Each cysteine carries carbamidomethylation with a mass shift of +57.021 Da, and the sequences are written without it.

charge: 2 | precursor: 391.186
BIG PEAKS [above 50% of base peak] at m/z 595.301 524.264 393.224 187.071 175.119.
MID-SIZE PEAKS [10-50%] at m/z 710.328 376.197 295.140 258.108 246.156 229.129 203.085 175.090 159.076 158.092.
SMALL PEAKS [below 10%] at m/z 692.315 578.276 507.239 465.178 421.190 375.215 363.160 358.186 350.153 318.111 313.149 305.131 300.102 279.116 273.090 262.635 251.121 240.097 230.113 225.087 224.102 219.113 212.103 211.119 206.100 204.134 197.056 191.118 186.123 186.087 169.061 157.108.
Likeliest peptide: ADAMFAR, 0.99
Mods: none
Calculated mass: 780.3589 Da
Explained intensity: 92%
Bond coverage: 6 of 6
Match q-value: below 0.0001
Source protein: PAN domain protein (SPO0133, Q5LWT4)
Position in protein: 1528-1534
Taxon: Ruegeria pomeroyi
Fragment assignments: 157.108 = y1-H2O, 158.092 = y1-NH3, 159.076 = a2, 169.061 = b2-H2O, 175.090 = int. AM-CO, 175.119 = y1, 187.071 = b2, 191.118 = int. FA-CO, 203.085 = int. AM, 219.113 = int. FA, 229.129 = y2-NH3, 230.113 = a3, 240.097 = b3-H2O, 246.156 = y2, 251.121 = int. MF-CO, 258.108 = b3, 262.635 = y4++, 279.116 = int. MF, 318.111 = int. DAM, 350.153 = int. AMF, 375.215 = y3-H2O, 376.197 = y3-NH3, 393.224 = y3, 421.190 = int. AMFA, 465.178 = int. DAMF, 507.239 = y4-NH3, 524.264 = y4, 578.276 = y5-NH3, 595.301 = y5, 692.315 = y6-H2O, 710.328 = y6

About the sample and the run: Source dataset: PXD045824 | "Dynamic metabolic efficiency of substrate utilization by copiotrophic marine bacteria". Species listed for the study: Alteromonas macleodii and Ruegeria pomeroyi DSS-3. Protein extracts, tryptic digest; trap and C18 Reprosil-Gold nanoLC column, 190 min formic acid/acetonitrile gradient; Orbitrap Fusion, orbitrap MS1 at 240000 resolution, data-dependent ion-trap MS/MS, label-free. Conditions of this sample: strain: DSS-3; material: cells; medium: acetate. Proteolytic enzyme: trypsin. The mass spectrometer used for acquisition was Orbitrap Fusion.